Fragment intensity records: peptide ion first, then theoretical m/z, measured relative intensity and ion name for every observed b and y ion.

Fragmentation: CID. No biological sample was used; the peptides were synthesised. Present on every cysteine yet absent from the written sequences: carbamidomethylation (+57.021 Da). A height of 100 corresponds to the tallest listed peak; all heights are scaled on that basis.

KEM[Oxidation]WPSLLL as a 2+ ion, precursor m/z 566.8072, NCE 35
245.186 = 17 "y2"
258.145 = 1 "b2"
296.133 = 1 "b4²⁺"
358.270 = 4 "y3"
388.176 = 1 "b6²⁺"
405.180 = 3 "b3"
444.718 = 8 "b7²⁺"
445.302 = 11 "y4"
501.260 = 100 "b8²⁺"
542.355 = 12 "y5"
591.260 = 13 "b4"
688.312 = 1 "b5"
728.434 = 5 "y6"
775.344 = 2 "b6"
875.470 = 1 "y7"
888.428 = 24 "b7"
1001.512 = 11 "b8"
1004.512 = 1 "y8"

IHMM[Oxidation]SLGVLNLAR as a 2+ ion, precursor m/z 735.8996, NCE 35
246.156 = 3 "y2"
251.150 = 30 "b2"
343.221 = 1 "y6²⁺"
359.240 = 4 "y3"
365.175 = 1 "b6²⁺"
382.191 = 19 "b3"
428.274 = 1 "y8²⁺"
443.220 = 1 "b8²⁺"
473.283 = 17 "y4"
529.226 = 10 "b4"
545.308 = 1 "y10²⁺"
586.367 = 71 "y5"
610.828 = 3 "y11²⁺"
613.325 = 2 "b11²⁺"
616.258 = 7 "b5"
679.358 = 82 "y12²⁺"
685.436 = 10 "y6"
729.342 = 11 "b6"
742.457 = 41 "y7"
786.364 = 5 "b7"
855.541 = 16 "y8"
885.432 = 26 "b8"
942.573 = 30 "y9"
998.516 = 12 "b9"
1089.609 = 35 "y10"
1112.559 = 5 "b10"
1220.649 = 100 "y11"
1225.643 = 7 "b11"
1296.680 = 6 "b12"
1357.708 = 1 "y12"

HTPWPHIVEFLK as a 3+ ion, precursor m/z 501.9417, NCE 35
147.113 = 2 "y1"
204.136 = 1 "y3²⁺"
239.114 = 26 "b2"
260.197 = 2 "y2"
261.627 = 2 "b4²⁺"
310.153 = 1 "b5²⁺"
318.192 = 1 "y5²⁺"
336.167 = 1 "b3"
374.734 = 5 "y6²⁺"
378.682 = 36 "b6²⁺"
407.265 = 11 "y3"
435.224 = 11 "b7²⁺"
443.263 = 5 "y7²⁺"
491.790 = 20 "y8²⁺"
522.246 = 6 "b4"
536.308 = 7 "y4"
549.280 = 15 "b9²⁺"
584.829 = 6 "y9²⁺"
619.299 = 2 "b5"
622.814 = 25 "b10²⁺"
633.356 = 100 "y10²⁺"
635.376 = 46 "y5"
679.356 = 8 "b11²⁺"
683.880 = 47 "y11²⁺"
748.460 = 47 "y6"
756.358 = 3 "b6"
869.442 = 1 "b7"
885.519 = 6 "y7"
968.510 = 1 "b8"
982.572 = 30 "y8"
1097.553 = 1 "b9"
1168.651 = 1 "y9"
1244.621 = 1 "b10"

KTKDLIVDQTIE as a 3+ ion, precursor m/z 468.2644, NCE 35
148.060 = 13 "y1"
179.626 = 1 "b3²⁺"
230.150 = 1 "b2"
237.140 = 1 "b4²⁺"
261.145 = 2 "y2"
293.682 = 1 "b5²⁺"
350.224 = 1 "b6²⁺"
358.245 = 1 "b3"
362.192 = 1 "y3"
399.758 = 1 "b7²⁺"
457.271 = 3 "b8²⁺"
473.272 = 1 "b4"
490.251 = 1 "y4"
521.301 = 1 "b9²⁺"
571.824 = 18 "b10²⁺"
586.356 = 1 "b5"
587.322 = 1 "y10²⁺"
605.278 = 1 "y5"
628.366 = 100 "b11²⁺"
637.846 = 1 "y11²⁺"
699.440 = 1 "b6"
704.346 = 1 "y6"
798.508 = 1 "b7"
817.430 = 1 "y7"
913.535 = 1 "b8"
930.514 = 1 "y8"
1041.594 = 1 "b9"
1142.642 = 1 "b10"

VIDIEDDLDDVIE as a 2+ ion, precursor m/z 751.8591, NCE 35
213.160 = 1 "b2"
261.145 = 16 "y2"
328.187 = 3 "b3"
360.213 = 1 "y3"
441.271 = 3 "b4"
475.240 = 3 "y4"
570.313 = 8 "b5"
590.267 = 9 "y5"
685.340 = 12 "b6"
703.351 = 10 "y6"
800.367 = 9 "b7"
818.378 = 6 "y7"
913.451 = 13 "b8"
933.405 = 8 "y8"
1028.478 = 8 "b9"
1062.447 = 7 "y9"
1143.505 = 13 "b10"
1175.531 = 1 "y10"
1242.574 = 100 "b11"
1290.558 = 1 "y11"
1355.658 = 36 "b12"

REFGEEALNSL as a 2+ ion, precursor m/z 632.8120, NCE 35
219.134 = 8 "y2"
286.151 = 2 "b2"
310.145 = 1 "b5²⁺"
333.177 = 11 "y3"
374.667 = 1 "b6²⁺"
410.185 = 3 "b7²⁺"
433.219 = 2 "b3"
446.261 = 5 "y4"
466.727 = 8 "b8²⁺"
490.241 = 1 "b4"
517.298 = 5 "y5"
523.749 = 11 "b9²⁺"
567.265 = 100 "b10²⁺"
619.283 = 8 "b5"
646.341 = 3 "y6"
748.326 = 12 "b6"
775.383 = 1 "y7"
819.363 = 21 "b7"
832.405 = 1 "y8"
932.447 = 42 "b8"
979.473 = 2 "y9"
1046.490 = 27 "b9"
1108.516 = 1 "y10"
1133.522 = 2 "b10"

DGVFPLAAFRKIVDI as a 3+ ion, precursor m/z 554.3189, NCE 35
173.056 = 3 "b2"
247.129 = 2 "y2"
272.124 = 40 "b3"
294.192 = 1 "y5²⁺"
346.197 = 1 "y3"
372.242 = 1 "y6²⁺"
419.193 = 11 "b4"
445.777 = 1 "y7²⁺"
459.281 = 1 "y4"
481.295 = 2 "y8²⁺"
516.245 = 2 "b5"
516.814 = 3 "y9²⁺"
573.356 = 5 "y10²⁺"
587.376 = 1 "y5"
601.838 = 1 "b11²⁺"
621.882 = 100 "y11²⁺"
658.380 = 1 "b12²⁺"
700.366 = 1 "b7"
707.914 = 1 "b13²⁺"
743.477 = 1 "y6"
744.951 = 39 "y13²⁺"
765.427 = 2 "b14²⁺"
771.404 = 1 "b8"
773.461 = 1 "y14²⁺"
890.546 = 1 "y7"
918.472 = 1 "b9"
961.583 = 1 "y8"
1032.620 = 1 "y9"
1145.704 = 1 "y10"

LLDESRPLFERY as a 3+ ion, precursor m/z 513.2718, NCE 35
169.595 = 1 "y2²⁺"
182.081 = 1 "y1"
227.175 = 6 "b2"
307.650 = 1 "y4²⁺"
338.182 = 1 "y2"
342.202 = 1 "b3"
357.693 = 1 "b6²⁺"
364.192 = 1 "y5²⁺"
406.219 = 1 "b7²⁺"
412.719 = 1 "y6²⁺"
462.761 = 1 "b8²⁺"
467.225 = 1 "y3"
471.245 = 1 "b4"
490.769 = 1 "y7²⁺"
534.285 = 3 "y8²⁺"
536.295 = 1 "b9²⁺"
558.277 = 1 "b5"
598.807 = 6 "y9²⁺"
600.817 = 1 "b10²⁺"
614.293 = 1 "y4"
656.320 = 100 "y10²⁺"
678.867 = 1 "b11²⁺"
712.862 = 5 "y11²⁺"
714.378 = 1 "b6"
727.377 = 1 "y5"
811.431 = 1 "b7"
824.430 = 1 "y6"
924.515 = 1 "b8"

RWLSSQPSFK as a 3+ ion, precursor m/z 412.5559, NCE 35
147.113 = 5 "y1"
172.097 = 1 "b2²⁺"
191.110 = 1 "y3²⁺"
228.640 = 2 "b3²⁺"
239.637 = 24 "y4²⁺"
272.156 = 6 "b4²⁺"
294.181 = 8 "y2"
303.666 = 4 "y5²⁺"
315.672 = 6 "b5²⁺"
343.188 = 22 "b2"
347.182 = 14 "y6²⁺"
379.701 = 54 "b6²⁺"
381.213 = 10 "y3"
390.698 = 10 "y7²⁺"
428.227 = 2 "b7²⁺"
447.240 = 1 "y8²⁺"
456.272 = 10 "b3"
478.266 = 100 "y4"
543.304 = 19 "b4"
545.277 = 4 "b9²⁺"
606.325 = 5 "y5"
630.336 = 10 "b5"
693.357 = 4 "y6"
758.394 = 8 "b6"
780.389 = 1 "y7"
893.473 = 1 "y8"
942.479 = 1 "b8"

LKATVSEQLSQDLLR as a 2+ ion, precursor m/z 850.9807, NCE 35
242.186 = 1 "b2"
288.203 = 5 "y2"
313.223 = 3 "b3"
365.211 = 1 "b7²⁺"
401.287 = 19 "y3"
414.271 = 4 "b4"
429.240 = 2 "b8²⁺"
486.777 = 2 "y8²⁺"
513.340 = 15 "b5"
516.314 = 13 "y4"
529.298 = 1 "b10²⁺"
551.299 = 1 "y9²⁺"
593.327 = 1 "b11²⁺"
600.372 = 6 "b6"
644.349 = 13 "y11²⁺"
644.373 = 13 "y5"
707.383 = 1 "b13²⁺"
729.414 = 28 "b7"
730.391 = 10 "y13²⁺"
731.405 = 58 "y6"
794.439 = 21 "y14²⁺"
844.489 = 26 "y7"
857.473 = 4 "b8"
970.557 = 20 "b9"
972.547 = 31 "y8"
1057.589 = 8 "b10"
1101.590 = 27 "y9"
1185.647 = 7 "b11"
1188.622 = 100 "y10"
1287.690 = 23 "y11"
1300.674 = 13 "b12"
1388.738 = 23 "y12"
1413.758 = 6 "b13"
1459.775 = 37 "y13"
1526.842 = 11 "b14"
1587.870 = 1 "y14"

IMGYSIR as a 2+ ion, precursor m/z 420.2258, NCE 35
175.119 = 2 "y1"
245.132 = 24 "b2"
269.653 = 1 "y4²⁺"
288.203 = 1 "y2"
298.164 = 1 "y5²⁺"
302.153 = 2 "b3"
363.684 = 3 "y6²⁺"
375.235 = 5 "y3"
465.217 = 1 "b4"
538.298 = 3 "y4"
552.249 = 1 "b5"
595.320 = 100 "y5"
665.333 = 1 "b6"
726.360 = 11 "y6"